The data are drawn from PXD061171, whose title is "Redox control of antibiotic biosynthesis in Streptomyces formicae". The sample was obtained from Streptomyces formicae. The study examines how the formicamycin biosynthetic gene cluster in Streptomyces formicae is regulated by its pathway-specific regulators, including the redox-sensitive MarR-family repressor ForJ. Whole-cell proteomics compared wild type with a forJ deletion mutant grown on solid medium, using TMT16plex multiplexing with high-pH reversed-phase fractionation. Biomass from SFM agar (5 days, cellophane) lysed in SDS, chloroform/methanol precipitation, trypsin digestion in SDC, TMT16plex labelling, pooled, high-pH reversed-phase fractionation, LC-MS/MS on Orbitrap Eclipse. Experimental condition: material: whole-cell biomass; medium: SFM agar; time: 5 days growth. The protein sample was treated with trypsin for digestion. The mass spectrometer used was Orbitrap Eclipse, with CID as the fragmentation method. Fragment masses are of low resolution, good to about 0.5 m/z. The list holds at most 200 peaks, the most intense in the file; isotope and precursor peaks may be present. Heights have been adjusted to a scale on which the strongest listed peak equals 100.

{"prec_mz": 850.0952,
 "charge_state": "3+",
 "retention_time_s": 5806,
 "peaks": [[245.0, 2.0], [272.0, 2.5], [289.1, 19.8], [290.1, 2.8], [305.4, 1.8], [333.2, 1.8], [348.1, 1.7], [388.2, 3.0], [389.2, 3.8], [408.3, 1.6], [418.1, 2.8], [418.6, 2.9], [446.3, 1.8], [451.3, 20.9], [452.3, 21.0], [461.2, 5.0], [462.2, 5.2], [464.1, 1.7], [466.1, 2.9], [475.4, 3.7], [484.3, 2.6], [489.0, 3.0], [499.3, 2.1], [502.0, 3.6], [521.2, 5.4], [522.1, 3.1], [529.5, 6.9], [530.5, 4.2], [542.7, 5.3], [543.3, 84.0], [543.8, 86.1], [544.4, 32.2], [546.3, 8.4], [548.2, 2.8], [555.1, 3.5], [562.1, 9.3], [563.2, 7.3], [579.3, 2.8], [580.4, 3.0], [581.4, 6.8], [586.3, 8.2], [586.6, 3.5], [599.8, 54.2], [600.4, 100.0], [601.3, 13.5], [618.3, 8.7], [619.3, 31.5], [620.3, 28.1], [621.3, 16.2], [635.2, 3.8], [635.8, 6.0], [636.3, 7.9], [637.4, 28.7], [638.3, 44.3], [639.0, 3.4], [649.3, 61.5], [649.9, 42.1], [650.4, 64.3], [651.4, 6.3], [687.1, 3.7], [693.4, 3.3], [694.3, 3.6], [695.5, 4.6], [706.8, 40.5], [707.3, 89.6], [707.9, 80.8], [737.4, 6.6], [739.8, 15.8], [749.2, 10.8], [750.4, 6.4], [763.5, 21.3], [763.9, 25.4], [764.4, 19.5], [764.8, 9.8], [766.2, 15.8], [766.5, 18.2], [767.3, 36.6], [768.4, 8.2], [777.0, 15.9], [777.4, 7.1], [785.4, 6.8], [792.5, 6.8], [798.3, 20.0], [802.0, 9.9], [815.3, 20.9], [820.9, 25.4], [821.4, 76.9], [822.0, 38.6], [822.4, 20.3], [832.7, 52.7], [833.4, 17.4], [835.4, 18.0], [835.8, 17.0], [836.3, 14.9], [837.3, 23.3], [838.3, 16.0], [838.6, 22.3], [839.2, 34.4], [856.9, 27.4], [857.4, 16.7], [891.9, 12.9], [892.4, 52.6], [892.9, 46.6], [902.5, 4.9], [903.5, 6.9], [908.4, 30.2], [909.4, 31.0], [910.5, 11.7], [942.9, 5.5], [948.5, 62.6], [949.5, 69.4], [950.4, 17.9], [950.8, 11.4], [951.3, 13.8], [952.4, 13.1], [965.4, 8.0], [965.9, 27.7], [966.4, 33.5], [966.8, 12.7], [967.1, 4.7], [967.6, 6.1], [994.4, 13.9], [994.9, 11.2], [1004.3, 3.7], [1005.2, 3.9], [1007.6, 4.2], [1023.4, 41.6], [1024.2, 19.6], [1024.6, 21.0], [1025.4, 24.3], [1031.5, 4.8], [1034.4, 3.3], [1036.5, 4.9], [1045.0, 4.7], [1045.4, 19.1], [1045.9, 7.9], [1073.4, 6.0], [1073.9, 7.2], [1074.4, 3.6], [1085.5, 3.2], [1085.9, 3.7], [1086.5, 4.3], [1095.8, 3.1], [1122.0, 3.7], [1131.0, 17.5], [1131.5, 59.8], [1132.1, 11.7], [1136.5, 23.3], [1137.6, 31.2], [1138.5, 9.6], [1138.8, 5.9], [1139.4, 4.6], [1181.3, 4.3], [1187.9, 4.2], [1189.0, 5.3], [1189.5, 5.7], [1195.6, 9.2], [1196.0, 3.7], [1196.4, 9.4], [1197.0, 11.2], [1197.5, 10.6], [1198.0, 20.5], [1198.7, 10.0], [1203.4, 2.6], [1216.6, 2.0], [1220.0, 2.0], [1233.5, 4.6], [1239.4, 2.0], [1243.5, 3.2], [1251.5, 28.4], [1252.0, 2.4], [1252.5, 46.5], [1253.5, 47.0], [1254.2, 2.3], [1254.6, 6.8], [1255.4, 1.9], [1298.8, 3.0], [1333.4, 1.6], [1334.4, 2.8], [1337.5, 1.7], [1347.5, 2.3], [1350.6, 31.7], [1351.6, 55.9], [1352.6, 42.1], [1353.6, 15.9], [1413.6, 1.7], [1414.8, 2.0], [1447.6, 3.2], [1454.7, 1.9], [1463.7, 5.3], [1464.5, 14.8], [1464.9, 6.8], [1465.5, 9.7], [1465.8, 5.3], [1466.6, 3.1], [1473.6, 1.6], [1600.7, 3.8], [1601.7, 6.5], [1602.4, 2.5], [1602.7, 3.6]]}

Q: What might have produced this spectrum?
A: [TMTpro]-SGAEWLHLVDLDAAFGTGDNR [0.99]

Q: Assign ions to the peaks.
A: 289.1 (y2), 461.2 (y4), 543.3 (b7^2), 562.1 (y5), 599.8 (b8^2), 619.3 (y6), 649.3 (b4), 707.3 (b10^2), 763.9 (b11^2), 766.5 (y7), 821.4 (b12^2), 835.4 (b5), 837.3 (y8), 838.3 (y8+i), 857.4 (y16^2), 892.4 (b14^2), 908.4 (y9), 948.5 (b6), 950.8 (y17^2), 965.9 (b15^2), 994.4 (b16^2), 1023.4 (y10), 1024.2 (y10+i), 1085.5 (b7), 1131.0 (b19^2), 1136.5 (y11), 1251.5 (y12), 1350.6 (y13), 1463.7 (y14), 1600.7 (y15)

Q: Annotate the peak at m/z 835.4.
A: m/z 835.4: b5, the first 5 residues (SGAEW), charge 1+.

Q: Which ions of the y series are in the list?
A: y2, y4, y5, y6, y7, y8, y9, y10, y11, y12, y13, y14, y15, y16 and y17.